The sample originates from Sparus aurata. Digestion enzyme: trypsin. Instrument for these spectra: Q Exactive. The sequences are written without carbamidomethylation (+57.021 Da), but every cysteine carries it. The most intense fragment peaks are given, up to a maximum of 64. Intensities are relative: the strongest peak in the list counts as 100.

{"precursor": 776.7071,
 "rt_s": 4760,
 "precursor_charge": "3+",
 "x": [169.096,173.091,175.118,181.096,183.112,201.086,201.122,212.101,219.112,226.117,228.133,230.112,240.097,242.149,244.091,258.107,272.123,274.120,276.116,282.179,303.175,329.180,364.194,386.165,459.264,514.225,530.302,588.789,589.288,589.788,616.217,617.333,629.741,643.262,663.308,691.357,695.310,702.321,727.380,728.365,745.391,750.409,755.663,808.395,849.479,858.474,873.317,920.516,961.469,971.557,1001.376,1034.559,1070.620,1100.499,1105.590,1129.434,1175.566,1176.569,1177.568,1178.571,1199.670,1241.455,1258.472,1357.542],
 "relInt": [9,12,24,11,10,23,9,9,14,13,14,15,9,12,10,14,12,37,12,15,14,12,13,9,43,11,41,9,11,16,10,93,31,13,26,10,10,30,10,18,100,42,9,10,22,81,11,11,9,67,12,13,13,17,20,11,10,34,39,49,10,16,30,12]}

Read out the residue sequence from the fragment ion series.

The precursor, m/z 776.7071 with charge state 3+, has neutral mass 2327.099 Da.

Stepping through the y ions from the C-terminus, beginning from water plus a proton (19.018):
y1 175.118: +156.100 = R
y2 303.175: +128.057 = Q
y 459.264: +156.089 = possibly R, or G + V (order not shown)
y 530.302: +71.038 = A
y 617.333: +87.031 = S
y 745.391: +128.058 = Q
y 858.474: +113.083 = L/I
y 971.557: +113.083 = L/I
y 1070.620: +99.063 = V
y 1199.670: +129.050 = E
Interval from the last y ion to the full peptide (MH+): 1128.44 = an open gap

The b series goes from the N-terminus, and its starting value is a proton (1.007):
b2 201.086: +200.079 = possibly A + E (order not shown)
b3 272.123: +71.037 = A
b4 386.165: +114.042 = N
b5 514.225: +128.060 = Q
b6 643.262: +129.037 = E
b8 873.317: +230.055 = perhaps D + D
b9 1001.376: +128.059 = Q
b10 1129.434: +128.058 = Q
b11 1258.472: +129.038 = E
b12 1357.542: +99.070 = V

Partial sequence: <gap 200.079>ANQE<gap 230.055>QQEVLLQSA<gap 156.089>QR. Leu and Ile weigh the same, so both are written L.

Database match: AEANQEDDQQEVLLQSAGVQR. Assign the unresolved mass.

AE accounts for the 200.079 gap (calc. 200.080).
DD accounts for the 230.055 gap (calc. 230.054).
GV accounts for the 156.089 gap (calc. 156.090).
The whole peptide comes to 2327.099 Da, against 2327.099 measured.

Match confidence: very strong
Fragment assignments: 173.091 [a2]; 175.118 [y1]; 201.086 [b2]; 228.133 [internal VQ]; 230.112 [internal QE-CO]; 240.097 [internal QE-H2O]; 242.149 [internal LQ]; 244.091 [internal DQ]; 258.107 [internal QE]; 272.123 [b3]; 303.175 [y2]; 329.180 [internal LQS]; 364.194 [y7-H2O^2]; 386.165 [b4]; 459.264 [y4]; 514.225 [b5]; 530.302 [y5]; 617.333 [y6]; 643.262 [b6]; 727.380 [y7-H2O]; 728.365 [y7-NH3]; 745.391 [y7]; 858.474 [y8]; 873.317 [b8]; 971.557 [y9]; 1001.376 [b9]; 1070.620 [y10]; 1129.434 [b10]; 1199.670 [y11]; 1241.455 [b11-NH3]; 1258.472 [b11]; 1357.542 [b12]